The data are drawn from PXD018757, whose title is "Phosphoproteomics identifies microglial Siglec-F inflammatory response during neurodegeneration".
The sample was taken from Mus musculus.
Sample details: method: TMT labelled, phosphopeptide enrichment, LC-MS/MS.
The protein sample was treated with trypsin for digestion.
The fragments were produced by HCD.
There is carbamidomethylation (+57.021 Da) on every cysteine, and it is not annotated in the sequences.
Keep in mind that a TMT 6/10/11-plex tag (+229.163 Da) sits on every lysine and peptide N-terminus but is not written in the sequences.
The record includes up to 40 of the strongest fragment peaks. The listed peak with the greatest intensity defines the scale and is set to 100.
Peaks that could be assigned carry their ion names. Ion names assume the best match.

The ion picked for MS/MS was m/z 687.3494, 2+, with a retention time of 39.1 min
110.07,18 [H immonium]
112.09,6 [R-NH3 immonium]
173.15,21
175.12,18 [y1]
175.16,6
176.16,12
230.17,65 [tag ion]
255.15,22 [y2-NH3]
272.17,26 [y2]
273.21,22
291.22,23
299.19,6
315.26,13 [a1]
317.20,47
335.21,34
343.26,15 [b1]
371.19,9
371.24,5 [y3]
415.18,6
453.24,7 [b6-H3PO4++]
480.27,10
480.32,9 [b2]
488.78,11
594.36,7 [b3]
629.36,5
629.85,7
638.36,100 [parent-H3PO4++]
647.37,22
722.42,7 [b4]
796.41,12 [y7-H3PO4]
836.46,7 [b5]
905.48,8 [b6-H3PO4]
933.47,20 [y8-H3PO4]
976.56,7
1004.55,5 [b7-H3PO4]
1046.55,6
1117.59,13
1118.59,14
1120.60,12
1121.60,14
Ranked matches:
1. LHNQNS[Phospho]VPR (prob. 99%)
Theoretical neutral mass: 1372.6816 Da; Precursor error: +2.0 ppm; Bonds covered: 8 of 8; Precursor neutral mass: 1372.684 Da; Residues whose order the peaks leave open: none